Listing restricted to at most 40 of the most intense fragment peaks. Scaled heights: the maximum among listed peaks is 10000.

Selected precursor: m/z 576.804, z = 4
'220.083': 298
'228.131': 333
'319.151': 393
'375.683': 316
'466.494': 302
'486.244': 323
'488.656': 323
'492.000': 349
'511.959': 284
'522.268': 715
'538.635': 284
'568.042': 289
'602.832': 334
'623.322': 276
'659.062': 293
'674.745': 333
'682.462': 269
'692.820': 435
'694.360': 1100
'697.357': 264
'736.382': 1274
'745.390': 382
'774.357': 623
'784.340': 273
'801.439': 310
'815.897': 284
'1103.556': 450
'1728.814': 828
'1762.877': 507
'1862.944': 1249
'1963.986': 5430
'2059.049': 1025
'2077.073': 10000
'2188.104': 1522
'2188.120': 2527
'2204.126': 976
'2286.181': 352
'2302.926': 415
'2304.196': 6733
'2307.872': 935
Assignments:
| m/z | ion |
|---|---|
| 228.131 | b2 |
| 319.151 | y5^2+ |
| 522.268 | y4 |
| 736.382 | y11-17^2+ |
| 774.357 | y6 |
| 801.439 | y12^2+ |
| 1862.944 | y14 |
| 1963.986 | y15 |
| 2059.049 | y16-18 |
| 2077.073 | y16 |
| 2188.104 | y17-17 |
| 2304.196 | prec |
Candidate: VQLTTC(cam)IHHIIK(hib)HDYPSR
Estimated probability: 35%
Also possible: other, probability 65%
Neutral mass: 2303.187 Da

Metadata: Organism(s): Mus musculus. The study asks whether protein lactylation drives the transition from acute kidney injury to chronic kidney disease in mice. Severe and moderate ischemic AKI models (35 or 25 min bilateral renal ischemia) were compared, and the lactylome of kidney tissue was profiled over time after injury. The sample: material: kidney. Proteins were cut into peptides with trypsin. The spectra were recorded on timsTOF Pro. The peak lists were processed by MaxQuant, which moves fragments of known charge to their 1+ m/z.